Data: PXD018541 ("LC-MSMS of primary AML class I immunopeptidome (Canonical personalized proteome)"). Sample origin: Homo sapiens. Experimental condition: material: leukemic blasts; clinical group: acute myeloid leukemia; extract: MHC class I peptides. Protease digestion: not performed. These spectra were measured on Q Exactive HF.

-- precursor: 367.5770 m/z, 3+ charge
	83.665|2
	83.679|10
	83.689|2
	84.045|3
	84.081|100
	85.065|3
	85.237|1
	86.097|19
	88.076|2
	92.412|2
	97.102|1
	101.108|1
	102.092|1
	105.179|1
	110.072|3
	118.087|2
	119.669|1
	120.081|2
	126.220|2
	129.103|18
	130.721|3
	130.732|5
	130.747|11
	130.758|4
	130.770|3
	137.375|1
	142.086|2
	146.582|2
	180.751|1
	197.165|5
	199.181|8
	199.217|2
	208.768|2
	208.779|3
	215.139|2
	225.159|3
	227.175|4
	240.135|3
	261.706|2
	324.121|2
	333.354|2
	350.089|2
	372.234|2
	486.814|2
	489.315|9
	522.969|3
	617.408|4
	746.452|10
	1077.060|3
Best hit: KLLEKSRKV
Confidence: 99%
Modified residues: none | Chemical formula: C49H93N15O13 | Error: +1.3 ppm | Matched intensity: 54% | Protein match: Caveolae-associated protein 2 (CAVIN2, O95810) | Location: 113-121 | Protein's organism: Homo sapiens | Observed mass: 1099.709 Da | Order not shown by the fragments: S6-K8
Assigned peaks: 118.09 = y1, 489.32 = y4, 617.41 = y5, 746.45 = y6, 486.81 = y8++, 225.16 = b2-NH3, 101.11 = a1, 84.05 = immonium E-H2O, 84.08 = immonium K-NH3, 86.10 = immonium L/I